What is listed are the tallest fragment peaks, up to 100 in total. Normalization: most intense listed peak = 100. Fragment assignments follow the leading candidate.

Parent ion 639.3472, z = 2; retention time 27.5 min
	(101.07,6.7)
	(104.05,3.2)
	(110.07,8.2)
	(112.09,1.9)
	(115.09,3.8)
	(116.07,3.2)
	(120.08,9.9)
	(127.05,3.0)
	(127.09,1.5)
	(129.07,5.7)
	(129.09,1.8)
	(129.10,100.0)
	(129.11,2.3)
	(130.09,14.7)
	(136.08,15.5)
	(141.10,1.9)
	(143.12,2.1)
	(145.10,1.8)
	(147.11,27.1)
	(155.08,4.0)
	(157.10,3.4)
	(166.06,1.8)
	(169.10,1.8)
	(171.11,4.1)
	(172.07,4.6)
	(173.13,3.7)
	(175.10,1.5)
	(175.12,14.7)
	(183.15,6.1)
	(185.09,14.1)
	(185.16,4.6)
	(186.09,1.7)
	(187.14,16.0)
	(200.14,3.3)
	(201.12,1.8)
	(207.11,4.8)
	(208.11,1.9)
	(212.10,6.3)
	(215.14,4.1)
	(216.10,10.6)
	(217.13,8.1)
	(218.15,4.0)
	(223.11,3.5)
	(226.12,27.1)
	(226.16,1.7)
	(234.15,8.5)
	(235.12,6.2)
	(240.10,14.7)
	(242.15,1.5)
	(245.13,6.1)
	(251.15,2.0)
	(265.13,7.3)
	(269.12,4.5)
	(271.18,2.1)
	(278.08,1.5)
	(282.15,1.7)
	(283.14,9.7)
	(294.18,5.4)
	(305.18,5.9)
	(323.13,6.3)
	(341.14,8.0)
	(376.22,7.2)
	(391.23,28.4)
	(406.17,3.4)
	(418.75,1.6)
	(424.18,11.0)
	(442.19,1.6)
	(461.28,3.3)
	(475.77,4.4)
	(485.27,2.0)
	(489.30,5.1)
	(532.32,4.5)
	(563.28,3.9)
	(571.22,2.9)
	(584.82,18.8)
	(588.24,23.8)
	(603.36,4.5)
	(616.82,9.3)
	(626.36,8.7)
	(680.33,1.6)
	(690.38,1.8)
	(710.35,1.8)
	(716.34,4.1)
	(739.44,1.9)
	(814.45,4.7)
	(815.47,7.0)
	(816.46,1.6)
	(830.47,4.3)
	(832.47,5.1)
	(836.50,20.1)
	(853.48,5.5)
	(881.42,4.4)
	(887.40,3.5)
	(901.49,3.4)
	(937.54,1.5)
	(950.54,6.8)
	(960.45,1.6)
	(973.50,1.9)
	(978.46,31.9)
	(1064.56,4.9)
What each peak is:
y1 +K 147.11
y2 +S 234.15
y3 +A 305.18
y4 +A 376.22
y5 +L 489.30
y6 +H 626.36
y7 +L 739.44
y8 +P 836.50
y8 2+ 418.75
y9 +T 937.54
b2 +(pyro)-QQ 240.10
b3 +T 341.14
b4 +T 442.19
b9 973.50
y1-H2O 129.10
y1-NH3 130.09
b3-H2O 323.13
b4-H2O 424.18
a2 212.10
int(PLHL) 461.28
int(PLHLA) 532.32
int(PLHLAA) 603.36
imm(Q) 101.07
imm(H) 110.07
What it could be:
1. (pyro)-QQTTPLHLAASK (prob. 99%)
Modified residues: cyclisation to pyroglutamate on the N-terminus; Mass error: +1.8 ppm; Share of listed intensity explained: 38%; Backbone bonds with an ion: 10 of 11; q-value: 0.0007; Neutral mass: 1276.680 Da; Residues whose order the peaks leave open: Q1-Q2

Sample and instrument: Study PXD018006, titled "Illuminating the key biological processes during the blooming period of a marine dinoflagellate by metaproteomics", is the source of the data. Species: Prorocentrum donghaiense. The sample: material: cells (field phytoplankton); setting: coastal sea, dinoflagellate bloom area; extract: tryptic peptides, high-pH reversed-phase fraction. The peptides come from proteins digested with trypsin. For these measurements the instrument was Q Exactive HF and fragmentation was done by HCD.